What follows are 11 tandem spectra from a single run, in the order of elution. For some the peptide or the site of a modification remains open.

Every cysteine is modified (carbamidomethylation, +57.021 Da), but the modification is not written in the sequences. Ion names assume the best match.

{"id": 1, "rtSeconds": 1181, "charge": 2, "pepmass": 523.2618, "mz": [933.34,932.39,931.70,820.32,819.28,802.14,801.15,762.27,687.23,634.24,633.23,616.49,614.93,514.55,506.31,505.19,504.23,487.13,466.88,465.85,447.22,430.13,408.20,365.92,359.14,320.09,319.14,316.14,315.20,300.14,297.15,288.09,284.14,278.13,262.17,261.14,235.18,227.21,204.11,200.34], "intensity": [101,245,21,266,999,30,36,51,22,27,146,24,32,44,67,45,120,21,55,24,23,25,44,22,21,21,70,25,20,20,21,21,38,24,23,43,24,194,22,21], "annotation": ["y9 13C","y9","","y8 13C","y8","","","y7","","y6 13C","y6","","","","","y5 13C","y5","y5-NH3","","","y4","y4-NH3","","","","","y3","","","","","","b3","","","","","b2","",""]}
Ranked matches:
1. ILGEEGQGDK (prob. 0.99)

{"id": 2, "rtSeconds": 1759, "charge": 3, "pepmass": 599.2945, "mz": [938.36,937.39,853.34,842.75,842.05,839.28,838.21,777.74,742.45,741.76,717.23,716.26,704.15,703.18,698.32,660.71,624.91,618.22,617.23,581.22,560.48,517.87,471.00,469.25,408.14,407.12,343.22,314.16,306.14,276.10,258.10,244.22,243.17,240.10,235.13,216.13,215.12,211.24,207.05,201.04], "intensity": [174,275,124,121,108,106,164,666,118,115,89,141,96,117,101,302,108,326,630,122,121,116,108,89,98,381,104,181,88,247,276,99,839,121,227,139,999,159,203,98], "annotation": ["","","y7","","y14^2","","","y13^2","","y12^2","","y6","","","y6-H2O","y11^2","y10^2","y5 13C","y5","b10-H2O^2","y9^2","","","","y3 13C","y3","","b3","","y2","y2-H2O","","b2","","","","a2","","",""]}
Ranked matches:
1. LEAYAEEHHVPIMEK (prob. 0.99)

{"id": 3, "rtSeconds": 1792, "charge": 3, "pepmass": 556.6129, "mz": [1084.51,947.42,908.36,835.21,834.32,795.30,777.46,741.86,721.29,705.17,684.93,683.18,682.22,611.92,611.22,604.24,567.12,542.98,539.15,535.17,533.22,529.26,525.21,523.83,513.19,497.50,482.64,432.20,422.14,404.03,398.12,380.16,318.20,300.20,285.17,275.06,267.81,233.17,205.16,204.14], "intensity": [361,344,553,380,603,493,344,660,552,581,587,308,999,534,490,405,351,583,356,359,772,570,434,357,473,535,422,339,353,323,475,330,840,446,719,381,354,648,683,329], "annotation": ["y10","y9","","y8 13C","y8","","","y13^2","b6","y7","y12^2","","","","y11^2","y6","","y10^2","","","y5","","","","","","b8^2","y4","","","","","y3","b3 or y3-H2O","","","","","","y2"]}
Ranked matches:
1. DALFHHIETATNNGK (prob. 0.99)

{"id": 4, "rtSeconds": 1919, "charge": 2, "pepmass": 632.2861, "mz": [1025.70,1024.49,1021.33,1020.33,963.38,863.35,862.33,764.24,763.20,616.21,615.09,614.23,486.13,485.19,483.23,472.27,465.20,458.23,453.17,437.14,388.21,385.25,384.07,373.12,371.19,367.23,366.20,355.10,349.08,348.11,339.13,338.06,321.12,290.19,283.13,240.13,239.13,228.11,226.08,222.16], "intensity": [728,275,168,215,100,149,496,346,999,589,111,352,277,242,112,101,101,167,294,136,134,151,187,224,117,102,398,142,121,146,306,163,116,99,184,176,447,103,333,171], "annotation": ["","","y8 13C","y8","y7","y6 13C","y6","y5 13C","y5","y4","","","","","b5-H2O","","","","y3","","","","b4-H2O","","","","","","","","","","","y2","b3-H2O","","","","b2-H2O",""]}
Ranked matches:
1. ENGTVFYYDR (prob. 0.99)

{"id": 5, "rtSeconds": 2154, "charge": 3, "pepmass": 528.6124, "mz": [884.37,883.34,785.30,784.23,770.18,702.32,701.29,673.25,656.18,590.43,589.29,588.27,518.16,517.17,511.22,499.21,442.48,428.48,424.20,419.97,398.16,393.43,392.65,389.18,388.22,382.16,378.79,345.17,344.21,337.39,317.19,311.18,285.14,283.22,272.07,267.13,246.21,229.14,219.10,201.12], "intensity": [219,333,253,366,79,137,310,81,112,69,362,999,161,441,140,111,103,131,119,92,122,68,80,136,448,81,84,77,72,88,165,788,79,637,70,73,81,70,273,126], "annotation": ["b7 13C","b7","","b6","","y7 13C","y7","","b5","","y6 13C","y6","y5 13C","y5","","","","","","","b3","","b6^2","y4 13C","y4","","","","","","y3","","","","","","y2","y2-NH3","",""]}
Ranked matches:
1. IFHEEQVLAEAAAR (prob. 0.99)

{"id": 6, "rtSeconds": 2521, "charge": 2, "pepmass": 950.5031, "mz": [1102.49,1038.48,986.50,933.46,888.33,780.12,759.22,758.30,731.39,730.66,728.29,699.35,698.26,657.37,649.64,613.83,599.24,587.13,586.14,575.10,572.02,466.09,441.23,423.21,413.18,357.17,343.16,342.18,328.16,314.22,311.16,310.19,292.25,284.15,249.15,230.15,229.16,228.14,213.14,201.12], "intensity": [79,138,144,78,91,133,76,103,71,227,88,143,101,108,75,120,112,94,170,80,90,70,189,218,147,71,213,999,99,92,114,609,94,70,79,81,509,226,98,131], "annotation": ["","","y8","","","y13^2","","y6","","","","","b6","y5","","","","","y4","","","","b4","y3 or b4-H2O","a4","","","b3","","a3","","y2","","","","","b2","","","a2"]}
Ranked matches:
1. IDIVKETDVETAYIYK (prob. 0.99)

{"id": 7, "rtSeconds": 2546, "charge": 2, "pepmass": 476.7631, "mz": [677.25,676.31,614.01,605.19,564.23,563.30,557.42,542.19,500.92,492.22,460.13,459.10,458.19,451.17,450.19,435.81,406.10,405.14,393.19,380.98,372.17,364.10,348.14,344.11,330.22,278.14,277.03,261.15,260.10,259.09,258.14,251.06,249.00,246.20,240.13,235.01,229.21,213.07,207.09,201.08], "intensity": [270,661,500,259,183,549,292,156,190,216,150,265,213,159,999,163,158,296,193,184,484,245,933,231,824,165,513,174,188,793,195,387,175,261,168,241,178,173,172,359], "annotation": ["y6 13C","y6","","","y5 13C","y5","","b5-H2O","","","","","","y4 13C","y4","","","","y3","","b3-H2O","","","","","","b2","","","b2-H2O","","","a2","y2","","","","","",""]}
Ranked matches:
1. EM[Oxidation]LLGFVK (prob. 0.99)

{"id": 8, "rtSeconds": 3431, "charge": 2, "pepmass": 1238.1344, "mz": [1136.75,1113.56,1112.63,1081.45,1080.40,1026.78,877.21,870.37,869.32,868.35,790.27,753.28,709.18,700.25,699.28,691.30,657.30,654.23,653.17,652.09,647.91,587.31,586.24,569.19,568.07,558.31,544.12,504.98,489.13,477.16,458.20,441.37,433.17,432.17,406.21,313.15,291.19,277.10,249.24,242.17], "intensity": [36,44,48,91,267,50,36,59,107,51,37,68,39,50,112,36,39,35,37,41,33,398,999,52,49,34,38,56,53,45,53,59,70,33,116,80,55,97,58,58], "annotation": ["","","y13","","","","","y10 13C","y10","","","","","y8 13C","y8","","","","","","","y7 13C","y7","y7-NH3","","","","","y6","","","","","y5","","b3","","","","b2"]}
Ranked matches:
1. IQAASEAYMGLVESGVGLIPGGGGNK (prob. 0.90)

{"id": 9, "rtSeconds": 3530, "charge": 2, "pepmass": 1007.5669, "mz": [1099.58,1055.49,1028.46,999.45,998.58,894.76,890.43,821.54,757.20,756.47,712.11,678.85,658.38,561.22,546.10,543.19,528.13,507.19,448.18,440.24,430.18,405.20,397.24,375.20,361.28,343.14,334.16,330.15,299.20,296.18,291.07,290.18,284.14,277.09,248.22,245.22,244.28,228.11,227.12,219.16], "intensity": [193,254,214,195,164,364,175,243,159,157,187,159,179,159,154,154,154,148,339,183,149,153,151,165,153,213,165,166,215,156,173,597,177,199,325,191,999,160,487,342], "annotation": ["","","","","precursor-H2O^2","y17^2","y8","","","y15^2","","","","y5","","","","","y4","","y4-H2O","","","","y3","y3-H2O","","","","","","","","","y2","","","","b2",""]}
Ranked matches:
1. LLFEGVSGLAHSELLSLTK (prob. 0.90)

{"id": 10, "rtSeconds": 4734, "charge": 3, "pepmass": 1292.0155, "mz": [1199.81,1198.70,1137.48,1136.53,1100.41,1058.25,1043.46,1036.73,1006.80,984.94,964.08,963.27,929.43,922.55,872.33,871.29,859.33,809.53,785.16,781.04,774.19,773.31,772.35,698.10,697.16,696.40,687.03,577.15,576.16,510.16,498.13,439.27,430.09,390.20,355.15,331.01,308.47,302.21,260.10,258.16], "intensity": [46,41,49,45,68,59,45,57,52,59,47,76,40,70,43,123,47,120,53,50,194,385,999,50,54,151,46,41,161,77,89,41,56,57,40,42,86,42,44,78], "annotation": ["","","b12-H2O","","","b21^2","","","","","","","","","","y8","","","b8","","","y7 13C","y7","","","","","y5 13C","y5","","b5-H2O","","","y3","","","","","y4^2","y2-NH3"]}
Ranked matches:
1. SKGNEAVVSGLLTYPPLMAADILLYGTDLVPVGEDQK (prob. 0.90)

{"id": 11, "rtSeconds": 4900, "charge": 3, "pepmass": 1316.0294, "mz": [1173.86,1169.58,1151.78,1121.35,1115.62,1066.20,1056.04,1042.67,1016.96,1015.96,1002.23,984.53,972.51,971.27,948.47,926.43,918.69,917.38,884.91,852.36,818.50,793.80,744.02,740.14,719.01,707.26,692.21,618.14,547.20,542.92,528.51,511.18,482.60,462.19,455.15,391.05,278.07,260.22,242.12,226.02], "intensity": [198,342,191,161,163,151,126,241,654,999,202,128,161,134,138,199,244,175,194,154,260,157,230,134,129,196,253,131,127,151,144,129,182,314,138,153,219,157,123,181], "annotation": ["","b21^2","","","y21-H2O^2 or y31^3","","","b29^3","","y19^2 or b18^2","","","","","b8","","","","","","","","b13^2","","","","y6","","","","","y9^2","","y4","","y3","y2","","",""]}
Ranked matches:
1. M[Oxidation]RELGMLTRPLGDVIAFLPPLASTAEELSEMVAIMK (prob. 0.45)
2. MRELGM[Oxidation]LTRPLGDVIAFLPPLASTAEELSEMVAIMK (prob. 0.40)

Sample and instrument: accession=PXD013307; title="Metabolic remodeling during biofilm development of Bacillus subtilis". Organism: Bacillus subtilis subsp. subtilis NCIB 3610 = ATCC 6051 = DSM 10. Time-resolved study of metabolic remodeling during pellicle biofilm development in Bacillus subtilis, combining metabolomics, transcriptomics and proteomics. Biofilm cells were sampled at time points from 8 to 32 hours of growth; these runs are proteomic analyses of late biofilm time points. Recorded for this sample: strain: NCIB 3610; material: pellicle biofilm cells; time: 32 h. The sample was digested using trypsin. Precursors were fragmented using HCD. Low-resolution MS/MS; allow 0.5 m/z on fragment masses.